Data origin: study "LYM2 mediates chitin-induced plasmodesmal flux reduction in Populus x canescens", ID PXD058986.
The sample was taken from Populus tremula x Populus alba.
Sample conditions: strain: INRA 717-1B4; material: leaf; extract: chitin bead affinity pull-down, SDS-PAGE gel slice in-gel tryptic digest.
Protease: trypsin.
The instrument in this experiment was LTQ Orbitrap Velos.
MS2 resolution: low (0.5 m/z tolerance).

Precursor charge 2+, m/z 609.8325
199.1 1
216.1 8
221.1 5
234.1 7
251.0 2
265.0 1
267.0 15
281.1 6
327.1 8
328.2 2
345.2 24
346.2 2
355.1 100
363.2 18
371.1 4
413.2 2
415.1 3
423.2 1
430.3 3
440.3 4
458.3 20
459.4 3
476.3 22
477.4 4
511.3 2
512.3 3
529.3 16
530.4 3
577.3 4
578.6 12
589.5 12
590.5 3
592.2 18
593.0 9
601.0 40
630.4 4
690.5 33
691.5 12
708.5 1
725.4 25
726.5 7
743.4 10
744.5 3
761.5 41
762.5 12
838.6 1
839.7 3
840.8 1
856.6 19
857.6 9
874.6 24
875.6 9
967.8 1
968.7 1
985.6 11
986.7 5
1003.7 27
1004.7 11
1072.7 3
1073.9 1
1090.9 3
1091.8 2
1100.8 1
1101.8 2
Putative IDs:
1. [+57.0215]-ASELATLLESK (prob. 70%)
Identified fragments:
234.1,y2
363.2,y3
476.3,y4
589.5,y5
690.5,y6
761.5,y7
874.6,y8
1003.7,y9
216.1,b2
345.2,b3
458.3,b4
529.3,b5
630.4,b6
743.4,b7
856.6,b8
985.6,b9
327.1,b3-H2O
440.3,b4-H2O
511.3,b5-H2O
512.3,b5-NH3
725.4,b7-H2O
838.6,b8-H2O
430.3,a4
601.0,precursor-H2O 2+
477.4,y4 13C
530.4,b5 13C
590.5,y5 13C
691.5,y6 13C
726.5,b7-H2O 13C
762.5,y7 13C
857.6,b8 13C
875.6,y8 13C
986.7,b9 13C
1004.7,y9 13C